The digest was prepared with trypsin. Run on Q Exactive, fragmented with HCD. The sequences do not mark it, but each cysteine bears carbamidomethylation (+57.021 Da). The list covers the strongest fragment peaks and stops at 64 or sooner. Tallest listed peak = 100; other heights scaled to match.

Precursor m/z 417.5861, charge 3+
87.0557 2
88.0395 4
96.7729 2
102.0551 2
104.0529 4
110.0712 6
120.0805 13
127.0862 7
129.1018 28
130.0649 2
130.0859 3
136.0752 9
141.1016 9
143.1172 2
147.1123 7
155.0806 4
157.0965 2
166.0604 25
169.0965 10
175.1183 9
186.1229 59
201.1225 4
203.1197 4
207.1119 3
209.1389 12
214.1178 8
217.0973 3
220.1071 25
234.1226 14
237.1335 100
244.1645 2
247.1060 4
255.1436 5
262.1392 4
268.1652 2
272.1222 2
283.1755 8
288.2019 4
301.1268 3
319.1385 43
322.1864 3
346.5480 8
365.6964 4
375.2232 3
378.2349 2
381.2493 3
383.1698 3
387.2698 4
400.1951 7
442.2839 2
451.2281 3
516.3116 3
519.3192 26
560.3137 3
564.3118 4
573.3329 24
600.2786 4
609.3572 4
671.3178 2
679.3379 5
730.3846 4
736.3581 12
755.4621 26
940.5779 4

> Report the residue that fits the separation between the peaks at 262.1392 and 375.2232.
With a residue mass of 113.0841, leucine or isoleucine (L/I) matches the gap of 113.0840.

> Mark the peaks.
87.0557 = a1 | 88.0395 = immonium D | 129.1018 = y1-H2O | 130.0859 = y1-NH3 | 147.1123 = y1 | 186.1229 = a2 | 214.1178 = b2 | 262.1392 = y2 | 268.1652 = internal PGL | 283.1755 = a3 | 346.5480 = y10³⁺ | 375.2232 = y3 | 378.2349 = y7²⁺ | 381.2493 = internal PGLL | 442.2839 = y8²⁺ | 519.3192 = y10²⁺ | 609.3572 = internal PGLLLD | 755.4621 = y7 | 940.5779 = y9

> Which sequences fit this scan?
  NVPGKPGLLLDK: 0.99